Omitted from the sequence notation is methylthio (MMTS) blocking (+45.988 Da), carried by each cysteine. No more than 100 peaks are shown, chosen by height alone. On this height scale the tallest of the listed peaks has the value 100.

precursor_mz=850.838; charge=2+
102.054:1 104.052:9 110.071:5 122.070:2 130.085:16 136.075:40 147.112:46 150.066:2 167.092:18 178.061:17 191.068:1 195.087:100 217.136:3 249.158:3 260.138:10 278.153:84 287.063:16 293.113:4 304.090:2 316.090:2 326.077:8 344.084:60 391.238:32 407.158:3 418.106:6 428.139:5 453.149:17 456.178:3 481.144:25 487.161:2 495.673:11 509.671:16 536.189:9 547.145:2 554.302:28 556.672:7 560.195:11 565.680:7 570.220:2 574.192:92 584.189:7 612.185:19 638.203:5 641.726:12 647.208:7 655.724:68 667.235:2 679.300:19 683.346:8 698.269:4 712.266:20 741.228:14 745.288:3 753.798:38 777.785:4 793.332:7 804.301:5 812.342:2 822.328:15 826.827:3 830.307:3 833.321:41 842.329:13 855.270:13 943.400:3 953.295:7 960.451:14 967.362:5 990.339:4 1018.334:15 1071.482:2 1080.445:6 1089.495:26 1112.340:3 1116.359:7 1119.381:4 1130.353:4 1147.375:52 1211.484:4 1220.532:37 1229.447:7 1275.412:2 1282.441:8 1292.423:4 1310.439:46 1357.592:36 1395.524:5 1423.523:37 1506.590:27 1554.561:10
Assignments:
imm(E) 102.05
imm(M) 104.05
imm(H) 110.07
y1-NH3 130.09
imm(Y) 136.08
y1 147.11
a2 167.09
b2 195.09
y2 278.15
int(HC) 287.06
int(YE) 293.11
a3 316.09
b3-H2O 326.08
b3 344.08
y3 391.24
int(ENY) 407.16
int(CHM) 418.11
b7 2+ 428.14
a4 453.15
int(YEY) 456.18
b4 481.14
b8 2+ 509.67
int(CHME) 547.15
y4 554.30
b9-NH3 2+ 565.68
int(NYEY) 570.22
b9 2+ 574.19
a5 584.19
b5 612.19
b10-NH3 2+ 647.21
b10 2+ 655.72
y10 2+ 679.30
y5 683.35
b11 2+ 712.27
b6 741.23
y11-NH3 2+ 745.29
y11 2+ 753.80
b12 2+ 777.79
y12 2+ 822.33
parent-NH3 2+ 842.33
b7 855.27
y7 960.45
a8 990.34
b8 1018.33
y8-H2O 1071.48
y8 1089.50
a9 1119.38
b9-NH3 1130.35
b9 1147.38
y9 1220.53
a10 1282.44
b10-H2O 1292.42
b10 1310.44
y10 1357.59
a11 1395.52
b11 1423.52
y11 1506.59
b12 1554.56
Rank 1: GHCHMENYEYLMK (prob. 99%)
Formula: C72H105N19O21S4
Share of listed intensity explained: 86%
Backbone bonds with an ion: 12 of 12
Protein: ShKT domain-containing protein (HPBE_LOCUS3711, A0A183FC18)
Position in protein: 40-52
Species: Heligmosomoides polygyrus
Observed mass: 1699.661 Da

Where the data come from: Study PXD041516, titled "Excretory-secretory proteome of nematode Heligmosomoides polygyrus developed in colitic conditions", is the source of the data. Biological source: Heligmosomoides polygyrus bakeri. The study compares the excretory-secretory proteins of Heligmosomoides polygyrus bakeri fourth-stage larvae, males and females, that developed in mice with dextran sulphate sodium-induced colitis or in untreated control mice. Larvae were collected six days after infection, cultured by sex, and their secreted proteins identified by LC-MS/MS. Conditions of this sample: material: excretory-secretory products; time: L4 stage (6 days post infection). The enzyme used for digestion was trypsin. Mass spectrometer: LTQ Orbitrap Elite.